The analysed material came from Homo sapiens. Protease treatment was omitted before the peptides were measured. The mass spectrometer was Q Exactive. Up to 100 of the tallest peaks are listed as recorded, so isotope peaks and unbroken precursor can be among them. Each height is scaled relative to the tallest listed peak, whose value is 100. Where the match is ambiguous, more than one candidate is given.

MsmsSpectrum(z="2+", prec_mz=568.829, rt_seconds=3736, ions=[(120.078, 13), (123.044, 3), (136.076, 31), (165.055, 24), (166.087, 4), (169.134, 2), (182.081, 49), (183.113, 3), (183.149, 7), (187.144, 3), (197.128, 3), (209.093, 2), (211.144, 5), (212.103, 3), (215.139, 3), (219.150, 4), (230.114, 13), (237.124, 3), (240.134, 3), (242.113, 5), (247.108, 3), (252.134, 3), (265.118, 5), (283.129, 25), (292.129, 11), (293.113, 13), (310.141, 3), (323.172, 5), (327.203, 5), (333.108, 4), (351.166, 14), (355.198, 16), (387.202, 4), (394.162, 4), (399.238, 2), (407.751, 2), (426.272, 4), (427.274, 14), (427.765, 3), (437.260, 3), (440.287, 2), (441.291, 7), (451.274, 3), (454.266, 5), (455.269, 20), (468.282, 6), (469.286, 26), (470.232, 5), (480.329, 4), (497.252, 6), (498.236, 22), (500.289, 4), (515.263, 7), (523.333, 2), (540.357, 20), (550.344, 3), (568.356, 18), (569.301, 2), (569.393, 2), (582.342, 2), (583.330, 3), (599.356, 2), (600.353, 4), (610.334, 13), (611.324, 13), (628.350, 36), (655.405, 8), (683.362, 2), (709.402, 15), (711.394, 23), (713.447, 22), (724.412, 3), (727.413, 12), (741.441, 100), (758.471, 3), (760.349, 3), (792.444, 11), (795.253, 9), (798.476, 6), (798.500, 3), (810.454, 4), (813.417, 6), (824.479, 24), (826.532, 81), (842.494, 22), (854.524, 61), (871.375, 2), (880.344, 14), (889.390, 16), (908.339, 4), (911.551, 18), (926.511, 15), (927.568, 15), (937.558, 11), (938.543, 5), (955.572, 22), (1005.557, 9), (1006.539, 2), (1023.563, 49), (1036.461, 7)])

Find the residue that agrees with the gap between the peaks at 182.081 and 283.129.
Delta = 101.048; match: threonine (T) (residue mass 101.048).

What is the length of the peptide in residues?
9 amino acid residues.

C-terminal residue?
Y (tyrosine).

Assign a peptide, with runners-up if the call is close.
#1 LPIRFNLTY, near certain

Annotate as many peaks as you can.
136.076 = immonium Y, 182.081 = y1, 183.149 = a2, 211.144 = b2, 265.118 = y2-H2O, 283.129 = y2, 427.765 = b7(2+), 469.286 = b8-H2O(2+), 480.329 = b4, 713.447 = a6, 724.412 = b6-NH3, 741.441 = b6, 826.532 = a7, 854.524 = b7, 926.511 = y7, 937.558 = b8-H2O, 938.543 = b8-NH3, 955.572 = b8, 1005.557 = y8-H2O, 1006.539 = y8-NH3, 1023.563 = y8